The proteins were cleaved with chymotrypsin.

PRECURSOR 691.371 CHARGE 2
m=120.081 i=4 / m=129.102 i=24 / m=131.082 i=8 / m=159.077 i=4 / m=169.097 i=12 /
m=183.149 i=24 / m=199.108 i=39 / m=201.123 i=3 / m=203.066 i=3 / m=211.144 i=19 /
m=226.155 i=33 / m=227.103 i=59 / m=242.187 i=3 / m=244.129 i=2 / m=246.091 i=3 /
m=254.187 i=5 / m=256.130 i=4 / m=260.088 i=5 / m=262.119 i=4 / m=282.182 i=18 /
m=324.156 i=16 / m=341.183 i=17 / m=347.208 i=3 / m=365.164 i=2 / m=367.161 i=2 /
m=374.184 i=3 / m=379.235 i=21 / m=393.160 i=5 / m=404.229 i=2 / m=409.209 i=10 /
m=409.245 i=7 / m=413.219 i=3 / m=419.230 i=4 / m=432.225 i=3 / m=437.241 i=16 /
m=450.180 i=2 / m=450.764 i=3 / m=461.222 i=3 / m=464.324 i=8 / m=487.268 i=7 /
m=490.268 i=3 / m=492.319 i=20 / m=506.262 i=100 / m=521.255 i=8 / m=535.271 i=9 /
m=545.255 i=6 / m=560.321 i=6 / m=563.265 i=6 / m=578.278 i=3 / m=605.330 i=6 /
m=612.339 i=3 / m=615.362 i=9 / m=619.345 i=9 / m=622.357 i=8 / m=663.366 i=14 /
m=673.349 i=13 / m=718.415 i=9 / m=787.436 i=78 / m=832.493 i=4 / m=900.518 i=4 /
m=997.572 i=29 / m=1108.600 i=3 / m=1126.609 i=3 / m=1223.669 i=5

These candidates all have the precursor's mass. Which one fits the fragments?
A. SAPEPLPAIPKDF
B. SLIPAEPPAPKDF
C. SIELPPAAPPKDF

Select A (SAPEPLPAIPKDF). b and y ions matched: 12 for A, 3 for B and 3 for C.

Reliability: almost certain, 99%
Explained peaks: 120.081 (immonium F), 131.082 (a2), 159.077 (b2), 256.130 (b3), 282.182 (int LPA), 324.156 (int PEP), 341.183 (int PKD), 367.161 (b4-H2O), 379.235 (int PLPA), 409.209 (y3), 437.241 (int PEPL), 450.764 (y8 2+), 492.319 (int PLPAI), 506.262 (y4), 605.330 (int PEPLPA), 612.339 (y11 2+), 619.345 (y5), 622.357 (int PAIPKD), 787.436 (y7), 900.518 (y8), 997.572 (y9), 1108.600 (y10-H2O), 1126.609 (y10), 1223.669 (y11)